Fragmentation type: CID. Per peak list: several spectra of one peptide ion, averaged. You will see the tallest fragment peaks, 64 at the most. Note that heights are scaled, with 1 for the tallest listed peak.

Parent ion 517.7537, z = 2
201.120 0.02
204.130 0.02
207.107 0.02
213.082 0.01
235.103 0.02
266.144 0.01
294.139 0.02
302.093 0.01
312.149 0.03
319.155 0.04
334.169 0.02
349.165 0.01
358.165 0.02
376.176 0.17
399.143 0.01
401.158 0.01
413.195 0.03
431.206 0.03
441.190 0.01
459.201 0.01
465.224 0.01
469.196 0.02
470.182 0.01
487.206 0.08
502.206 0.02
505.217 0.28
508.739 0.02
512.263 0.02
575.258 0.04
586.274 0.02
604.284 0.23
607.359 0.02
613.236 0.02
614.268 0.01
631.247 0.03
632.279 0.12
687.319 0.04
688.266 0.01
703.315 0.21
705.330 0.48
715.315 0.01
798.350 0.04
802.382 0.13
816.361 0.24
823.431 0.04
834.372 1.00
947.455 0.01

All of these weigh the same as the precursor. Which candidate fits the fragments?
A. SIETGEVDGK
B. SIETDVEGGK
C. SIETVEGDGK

Answer: C, SIETVEGDGK. Totals of matched b and y ions: 8 for A, 7 for B and 10 for C.

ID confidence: 0.99
Labelled peaks: 204.13 (y(2)); 319.16 (y(3)); 376.18 (y(4)); 505.22 (y(5)); 604.28 (y(6)); 705.33 (y(7)); 834.37 (y(8)); 947.46 (y(9)); 201.12 (b(2)); 431.21 (b(4)); 358.17 (y(4)-H2O); 487.21 (y(5)-H2O); 586.27 (y(6)-H2O); 687.32 (y(7)-H2O); 816.36 (y(8)-H2O); 465.22 (y(9)-H2O++); 312.15 (b(3)-H2O); 413.20 (b(4)-H2O); 512.26 (b(5)-H2O); 508.74 (precursor-H2O++); 302.09 (int EGD); 401.16 (int VEGD); 459.20 (int ETVE)